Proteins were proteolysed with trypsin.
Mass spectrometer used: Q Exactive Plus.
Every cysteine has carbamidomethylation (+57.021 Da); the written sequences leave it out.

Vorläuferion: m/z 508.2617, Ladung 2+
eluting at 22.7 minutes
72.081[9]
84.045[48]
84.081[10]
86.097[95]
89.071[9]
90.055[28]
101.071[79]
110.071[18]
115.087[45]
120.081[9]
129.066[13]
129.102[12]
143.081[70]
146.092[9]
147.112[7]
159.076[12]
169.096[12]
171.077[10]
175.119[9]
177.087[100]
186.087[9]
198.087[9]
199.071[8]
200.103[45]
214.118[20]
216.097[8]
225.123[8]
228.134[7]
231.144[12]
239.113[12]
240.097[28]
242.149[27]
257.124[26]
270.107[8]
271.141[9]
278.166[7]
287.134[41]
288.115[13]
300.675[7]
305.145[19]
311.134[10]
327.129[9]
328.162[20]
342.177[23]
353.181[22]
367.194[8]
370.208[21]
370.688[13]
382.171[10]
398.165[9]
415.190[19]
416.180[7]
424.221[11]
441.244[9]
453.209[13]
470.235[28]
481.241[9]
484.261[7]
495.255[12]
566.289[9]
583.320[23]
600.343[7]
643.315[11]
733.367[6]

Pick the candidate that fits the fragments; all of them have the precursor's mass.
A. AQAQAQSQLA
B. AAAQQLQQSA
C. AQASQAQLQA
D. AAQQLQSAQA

Candidate B, AAAQQLQQSA.

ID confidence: very strong, 99%
Interpreted peaks: 90.055 is y1 | 177.087 is y2 | 305.145 is y3 | 143.081 is b2 | 214.118 is b3 | 342.177 is b4 | 470.235 is b5 | 583.320 is b6 | 159.076 is y2-H2O | 287.134 is y3-H2O | 415.190 is y4-H2O | 416.180 is y4-NH3 | 453.209 is b5-NH3 | 566.289 is b6-NH3 | 115.087 is a2 | 198.087 is internal QS-H2O | 200.103 is internal AQ | 216.097 is internal QS | 242.149 is internal QL | 257.124 is internal QQ | 271.141 is internal AAQ | 328.162 is internal AQQ | 370.208 is internal QQL | 441.244 is internal AQQL | 84.045 is imm(Q-NH3) | 86.097 is imm(L/I) | 101.071 is imm(Q)